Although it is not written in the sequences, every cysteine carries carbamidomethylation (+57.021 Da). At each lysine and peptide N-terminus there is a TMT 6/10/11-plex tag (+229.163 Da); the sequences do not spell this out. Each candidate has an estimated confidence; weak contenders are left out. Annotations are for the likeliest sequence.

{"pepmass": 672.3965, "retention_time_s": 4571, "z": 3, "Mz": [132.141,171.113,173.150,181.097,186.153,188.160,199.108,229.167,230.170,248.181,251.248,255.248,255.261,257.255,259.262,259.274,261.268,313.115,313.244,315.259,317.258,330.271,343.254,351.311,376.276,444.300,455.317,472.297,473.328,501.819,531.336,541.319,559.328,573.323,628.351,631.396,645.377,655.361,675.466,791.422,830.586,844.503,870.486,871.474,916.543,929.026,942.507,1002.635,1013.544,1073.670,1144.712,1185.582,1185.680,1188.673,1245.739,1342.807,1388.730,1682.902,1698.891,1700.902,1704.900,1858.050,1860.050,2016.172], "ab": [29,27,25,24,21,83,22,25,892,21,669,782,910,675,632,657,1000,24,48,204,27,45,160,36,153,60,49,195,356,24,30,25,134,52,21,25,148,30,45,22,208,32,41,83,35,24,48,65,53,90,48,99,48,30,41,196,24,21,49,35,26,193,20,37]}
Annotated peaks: 230.170 whole tag; 473.328 y2; 830.586 y3; 315.259 a1; 1342.807 y9; 472.297 b2; 343.254 b1; 376.276 y1; 559.328 b3; 1073.670 y6; 871.474 b6; 1002.635 y5; 444.300 a2; 1013.544 b8; 455.317 y2-18; 1144.712 y7; 942.507 b7; 531.336 a3; 655.361 b4-18; 541.319 b3-18; 501.819 y5^2
Peptide: IESNPTAAGDKPK, 0.99
Matched intensity: 31%; Cleavages seen: 10 of 12; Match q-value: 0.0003; Protein: Peptidyl-prolyl cis-trans isomerase (MGAL_10B022338, A0A8B6C6Z2); Position in protein: 170-182; Organism: Mytilus galloprovincialis; Order not fixed by the main ion series: P5-T6, G9-D10

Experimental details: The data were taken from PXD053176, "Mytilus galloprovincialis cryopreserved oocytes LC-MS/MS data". Origin (species): Mytilus galloprovincialis. Protein extraction, acetone precipitation, TCEP reduction, iodoacetamide alkylation, trypsin digestion, TMT10plex labelling, multiplexing and pre-fractionation into 8 fractions; LC-ESI-MS/MS on an LTQ Orbitrap Elite. Experimental condition: material: oocytes; multiplexed conditions: seawater control, DMSO 1.5 M, ethylene glycol 1.5 M, each cryoprotectant with flash freezing or monitored slow freezing; fraction: 4. The proteins were cleaved with trypsin. The instrument used was LTQ Orbitrap Elite.